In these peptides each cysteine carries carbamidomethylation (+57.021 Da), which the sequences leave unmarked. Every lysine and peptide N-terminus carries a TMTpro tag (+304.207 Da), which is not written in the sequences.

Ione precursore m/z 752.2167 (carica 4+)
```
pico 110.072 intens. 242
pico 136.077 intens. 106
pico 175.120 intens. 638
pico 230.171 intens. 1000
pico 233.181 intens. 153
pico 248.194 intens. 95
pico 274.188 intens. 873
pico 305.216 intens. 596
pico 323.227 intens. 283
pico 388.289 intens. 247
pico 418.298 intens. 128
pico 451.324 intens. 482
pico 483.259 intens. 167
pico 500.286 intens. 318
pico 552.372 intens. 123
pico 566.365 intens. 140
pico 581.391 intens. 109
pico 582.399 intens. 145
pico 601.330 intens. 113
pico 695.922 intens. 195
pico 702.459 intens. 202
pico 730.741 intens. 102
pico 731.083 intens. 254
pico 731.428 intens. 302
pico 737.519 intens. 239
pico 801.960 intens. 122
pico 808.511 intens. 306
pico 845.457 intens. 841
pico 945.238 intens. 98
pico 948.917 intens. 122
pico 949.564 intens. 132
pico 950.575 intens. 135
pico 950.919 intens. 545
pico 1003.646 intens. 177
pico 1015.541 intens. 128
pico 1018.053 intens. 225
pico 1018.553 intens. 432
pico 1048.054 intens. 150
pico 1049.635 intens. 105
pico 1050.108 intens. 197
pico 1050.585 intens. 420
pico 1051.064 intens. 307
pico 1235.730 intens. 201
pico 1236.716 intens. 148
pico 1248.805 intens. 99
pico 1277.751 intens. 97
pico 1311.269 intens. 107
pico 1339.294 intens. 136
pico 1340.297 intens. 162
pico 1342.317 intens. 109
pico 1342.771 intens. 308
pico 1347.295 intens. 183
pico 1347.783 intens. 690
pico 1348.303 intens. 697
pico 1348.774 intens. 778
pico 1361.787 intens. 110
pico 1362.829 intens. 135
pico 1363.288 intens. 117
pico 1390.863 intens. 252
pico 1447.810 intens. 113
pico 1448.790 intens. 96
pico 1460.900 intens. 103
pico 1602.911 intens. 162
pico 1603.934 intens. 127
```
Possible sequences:
1) KFSKPDLKPFTPEVR, probability 99%
Formula: C116[13C]28H233N25[15N]8O34; Calculated mass: 3004.8220 Da; Matched intensity: 31%; Bonds covered: 9 of 14; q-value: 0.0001; From protein: Microtubule-associated protein 1A (Map1a, Q9QYR6); Neutral mass: 3004.838 Da; Stretches of unproven order: F2-K4, P5-D6, P9-F10, P12-E13
What each peak is: 175.12 [y1] | 274.19 [y2] | 500.29 [y4] | 601.33 [y5] | 845.46 [y7] | 1277.75 [y8] | 1390.86 [y9] | 695.92 [y9^2] | 1602.91 [y11] | 801.96 [y11^2] | 737.52 [b1] | 702.46 [b4^2] | 808.51 [b6^2] | 483.26 [y4-NH3] | 305.22 [tag ion]

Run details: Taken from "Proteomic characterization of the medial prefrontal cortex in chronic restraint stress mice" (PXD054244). The sample was obtained from Mus musculus. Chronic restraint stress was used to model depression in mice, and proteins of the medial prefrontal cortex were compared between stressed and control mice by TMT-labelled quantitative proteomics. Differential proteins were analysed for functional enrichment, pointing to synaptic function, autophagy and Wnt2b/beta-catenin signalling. Digestion of the proteins employed trypsin. Instrument = Orbitrap Fusion Lumos.